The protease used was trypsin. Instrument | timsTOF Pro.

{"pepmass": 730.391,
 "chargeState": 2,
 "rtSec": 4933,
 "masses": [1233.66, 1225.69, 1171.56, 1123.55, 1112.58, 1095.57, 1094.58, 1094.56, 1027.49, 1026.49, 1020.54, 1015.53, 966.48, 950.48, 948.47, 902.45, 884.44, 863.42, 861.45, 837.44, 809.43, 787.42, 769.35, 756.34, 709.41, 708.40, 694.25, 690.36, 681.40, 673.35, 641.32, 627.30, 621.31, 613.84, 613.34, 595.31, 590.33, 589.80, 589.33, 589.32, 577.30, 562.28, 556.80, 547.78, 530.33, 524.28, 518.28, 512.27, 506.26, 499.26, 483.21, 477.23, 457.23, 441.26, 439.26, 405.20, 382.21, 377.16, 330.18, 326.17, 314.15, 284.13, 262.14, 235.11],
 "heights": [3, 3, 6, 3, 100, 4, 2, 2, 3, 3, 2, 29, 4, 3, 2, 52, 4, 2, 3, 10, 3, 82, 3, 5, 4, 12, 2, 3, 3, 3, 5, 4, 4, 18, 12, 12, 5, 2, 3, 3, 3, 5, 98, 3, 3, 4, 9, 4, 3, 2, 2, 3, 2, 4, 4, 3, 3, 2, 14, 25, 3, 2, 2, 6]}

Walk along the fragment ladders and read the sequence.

The precursor has m/z 730.391 and charge 2+, which gives a neutral mass of 1458.767 Da.

Series: y; read from: C-terminus; start: water plus a proton (19.018):
y(n) 405.20: +386.18 = an unassigned stretch
y(n) 518.28: +113.08 = L/I
y(n) 589.32: +71.04 = A
y(n) 690.36: +101.04 = T
y(n) 787.42: +97.06 = P
y(n) 902.45: +115.03 = D
y(n) 1015.53: +113.08 = L/I
y(n) 1112.58: +97.05 = P
How far from the last y ion to MH+? 347.19 = an unassigned stretch

We read the b series from the N-terminus, starting from a proton (1.007):
b2 235.11: +234.10 = a gap consistent with A + Y, or F + S, or H + P
b(n) 673.35: +438.24 = an unassigned stretch

Across the two ladders, b 235.11 to the complement of y 1112.58: 113.09 = L/I

These steps get as far as {234.10}LPLDPTAL{386.18}, leaving the gaps open. Each L may be isoleucine.

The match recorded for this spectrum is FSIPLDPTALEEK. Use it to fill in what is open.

234.10 Da is FS, whose residues add up to 234.100.
386.18 Da is EEK, whose residues add up to 386.180.
Its calculated mass is 1458.761 Da, and the precursor gives 1458.767.

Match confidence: 0.99
Annotation: b2+ at 235.11, int(PLD) at 326.17, b3-H2O+ at 330.18, y3+ at 405.20, int(IPLD) at 439.26, y9-H2O++ at 499.26, int(PTALE) at 512.27, y4+ at 518.28, y10-H2O++ at 547.78, y10++ at 556.80, y5+ at 589.32, int(PLDPTA) at 595.31, y11++ at 613.34, y11++ 13C at 613.84, int(PTALEE) at 641.32, b6+ at 673.35, y6+ at 690.36, y7+ at 787.42, y8-H2O+ at 884.44, y8+ at 902.45, y9+ at 1015.53, y10-H2O+ at 1094.58, y10-NH3+ at 1095.57, y10+ at 1112.58, y11+ at 1225.69